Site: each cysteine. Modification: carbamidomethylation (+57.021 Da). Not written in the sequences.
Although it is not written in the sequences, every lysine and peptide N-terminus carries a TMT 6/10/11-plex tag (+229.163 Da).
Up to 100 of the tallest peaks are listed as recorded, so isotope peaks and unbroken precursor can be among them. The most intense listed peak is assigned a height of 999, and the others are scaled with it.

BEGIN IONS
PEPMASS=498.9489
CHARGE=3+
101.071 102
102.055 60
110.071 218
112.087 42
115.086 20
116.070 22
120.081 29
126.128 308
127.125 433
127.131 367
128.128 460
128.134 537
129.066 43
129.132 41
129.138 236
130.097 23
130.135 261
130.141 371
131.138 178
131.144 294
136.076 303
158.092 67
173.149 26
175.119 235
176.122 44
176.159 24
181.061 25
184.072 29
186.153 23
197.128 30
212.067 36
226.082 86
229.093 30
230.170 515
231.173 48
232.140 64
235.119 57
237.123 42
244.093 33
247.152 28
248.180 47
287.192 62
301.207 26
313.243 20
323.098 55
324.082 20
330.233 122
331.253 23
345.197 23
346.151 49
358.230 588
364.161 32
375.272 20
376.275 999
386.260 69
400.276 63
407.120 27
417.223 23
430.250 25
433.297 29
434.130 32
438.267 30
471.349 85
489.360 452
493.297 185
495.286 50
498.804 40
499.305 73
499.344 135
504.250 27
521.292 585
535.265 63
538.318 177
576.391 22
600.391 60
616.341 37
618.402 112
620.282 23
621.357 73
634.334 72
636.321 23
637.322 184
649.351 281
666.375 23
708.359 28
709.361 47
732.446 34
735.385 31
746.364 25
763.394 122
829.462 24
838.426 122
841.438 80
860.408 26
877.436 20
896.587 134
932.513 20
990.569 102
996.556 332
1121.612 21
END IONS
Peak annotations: 376.28 = y1 +K; 489.36 = y2 +I; 618.40 = y3 +E; 732.45 = y4 +N; 287.19 = b1 +G; 358.23 = b2 +A; 521.29 = b3 +Y; 649.35 = b4 +Q; 763.39 = b5 +N; 877.44 = b6 +N; 471.35 = y2-18; 600.39 = y3-18; 829.46 = y5-17; 746.36 = b5-17; 860.41 = b6-17; 330.23 = a2; 493.30 = a3; 621.36 = a4; 226.08 = internal-NE-18; 229.09 = internal-NN; 244.09 = internal-NE; 101.07 = imm. Q; 102.06 = imm. E; 136.08 = imm. Y; 230.17 = cleaved tag; 126.13 = reporter ion; 127.13 = reporter ion; 127.13 = reporter ion; 128.13 = reporter ion; 128.13 = reporter ion; 129.13 = reporter ion; 129.14 = reporter ion; 130.14 = reporter ion; 130.14 = reporter ion; 131.14 = reporter ion; 131.14 = reporter ion; 231.17 = cleaved tag iso1
Top candidate: GAYQNNEIK - high
Monoisotopic mass: 1493.8244 Da | Mass error: +0.3 ppm | Bond coverage: 8 of 8 | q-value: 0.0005 | Protein: Apolipoprotein B-100 (APOB, P04114) | Protein positions: 1829-1837 | Species: Homo sapiens | Observed mass: 1493.825 Da | Stretches of unproven order: none

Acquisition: This sample is of Homo sapiens origin. Sample details: material: esophageal biopsy; multiplexed: Barrett's esophagus, paired adjacent normal and non-Barrett's control biopsies. Digestion protease: trypsin. What were the spectra measured on? Q Exactive HF-X. These are deconvoluted peaks, so an ion of higher charge, the precursor included, can appear at its 1+ m/z.